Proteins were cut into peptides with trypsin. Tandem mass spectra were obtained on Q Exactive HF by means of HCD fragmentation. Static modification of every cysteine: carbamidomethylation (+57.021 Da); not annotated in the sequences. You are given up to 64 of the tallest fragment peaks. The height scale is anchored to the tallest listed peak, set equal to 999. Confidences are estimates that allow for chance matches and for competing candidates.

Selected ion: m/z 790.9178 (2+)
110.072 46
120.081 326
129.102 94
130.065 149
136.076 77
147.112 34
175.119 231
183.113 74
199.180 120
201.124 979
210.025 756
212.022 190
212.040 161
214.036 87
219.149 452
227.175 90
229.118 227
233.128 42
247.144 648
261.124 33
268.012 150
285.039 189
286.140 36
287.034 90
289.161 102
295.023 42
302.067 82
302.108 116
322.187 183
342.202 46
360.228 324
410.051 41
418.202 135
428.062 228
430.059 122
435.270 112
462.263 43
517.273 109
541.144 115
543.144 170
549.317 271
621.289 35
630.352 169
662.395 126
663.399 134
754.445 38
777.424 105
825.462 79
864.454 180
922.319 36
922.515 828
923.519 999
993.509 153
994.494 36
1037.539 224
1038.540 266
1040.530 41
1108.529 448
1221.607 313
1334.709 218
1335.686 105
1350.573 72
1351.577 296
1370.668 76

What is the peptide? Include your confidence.
FVLLDESFLVENR (0.99)

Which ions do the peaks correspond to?
120.081 is immonium F, 175.119 is y1, 219.149 is a2, 247.144 is b2, 289.161 is y2, 342.202 is internal LLD, 360.228 is b3, 418.202 is y3, 517.273 is y4, 630.352 is y5, 777.424 is y6, 864.454 is y7, 993.509 is y8, 1108.529 is y9, 1221.607 is y10, 1334.709 is y11